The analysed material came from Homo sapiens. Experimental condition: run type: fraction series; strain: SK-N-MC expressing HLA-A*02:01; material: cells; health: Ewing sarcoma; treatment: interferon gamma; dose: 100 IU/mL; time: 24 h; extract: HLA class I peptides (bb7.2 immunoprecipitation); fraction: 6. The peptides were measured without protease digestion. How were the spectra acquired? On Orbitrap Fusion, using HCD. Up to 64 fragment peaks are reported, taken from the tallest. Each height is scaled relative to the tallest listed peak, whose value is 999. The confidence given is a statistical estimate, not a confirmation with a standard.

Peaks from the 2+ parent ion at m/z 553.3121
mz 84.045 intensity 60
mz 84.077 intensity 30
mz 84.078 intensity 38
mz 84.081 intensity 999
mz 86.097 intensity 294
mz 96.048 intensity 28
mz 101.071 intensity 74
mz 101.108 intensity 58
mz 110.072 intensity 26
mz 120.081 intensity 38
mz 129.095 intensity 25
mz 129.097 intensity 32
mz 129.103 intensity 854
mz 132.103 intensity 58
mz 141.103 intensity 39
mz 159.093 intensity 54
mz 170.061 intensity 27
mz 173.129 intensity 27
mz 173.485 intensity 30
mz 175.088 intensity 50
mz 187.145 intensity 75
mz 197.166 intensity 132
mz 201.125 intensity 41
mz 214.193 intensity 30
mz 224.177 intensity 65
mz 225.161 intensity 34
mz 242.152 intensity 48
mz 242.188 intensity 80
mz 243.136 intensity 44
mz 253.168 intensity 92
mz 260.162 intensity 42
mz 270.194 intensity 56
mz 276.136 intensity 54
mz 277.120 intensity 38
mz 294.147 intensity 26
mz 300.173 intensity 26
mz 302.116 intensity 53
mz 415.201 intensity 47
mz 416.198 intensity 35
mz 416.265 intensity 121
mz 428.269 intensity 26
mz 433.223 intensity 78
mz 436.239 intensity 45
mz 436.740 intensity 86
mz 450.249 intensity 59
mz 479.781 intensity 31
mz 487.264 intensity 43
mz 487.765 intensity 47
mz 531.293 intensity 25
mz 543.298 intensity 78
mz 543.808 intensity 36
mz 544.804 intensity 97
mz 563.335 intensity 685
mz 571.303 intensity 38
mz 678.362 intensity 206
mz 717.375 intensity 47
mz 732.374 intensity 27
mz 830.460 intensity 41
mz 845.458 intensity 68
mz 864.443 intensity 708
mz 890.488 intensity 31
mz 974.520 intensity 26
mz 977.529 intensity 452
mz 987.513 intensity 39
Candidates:
  KLWDIRQF | likely
  KIWDLRQF | long shot
Measured neutral mass: 1104.610 Da
Assigned peaks, taking the likeliest candidate: 84.045 [Q-NH3 immonium], 84.081 [K-NH3 immonium], 86.097 [L/I immonium], 101.071 [Q immonium], 101.108 [a1], 120.081 [F immonium], 159.093 [W immonium], 214.193 [a2], 224.177 [b2-H2O], 225.161 [b2-NH3], 242.188 [b2], 270.194 [internal IR], 276.136 [y2-H2O], 277.120 [y2-NH3], 294.147 [y2], 300.173 [internal LW], 302.116 [internal WD], 415.201 [internal LWD], 428.269 [b3], 433.223 [y3-NH3], 450.249 [y3], 543.298 [b4], 544.804 [parent-NH3^2], 563.335 [y4], 571.303 [internal WDIR], 678.362 [y5], 864.443 [y6], 977.529 [y7]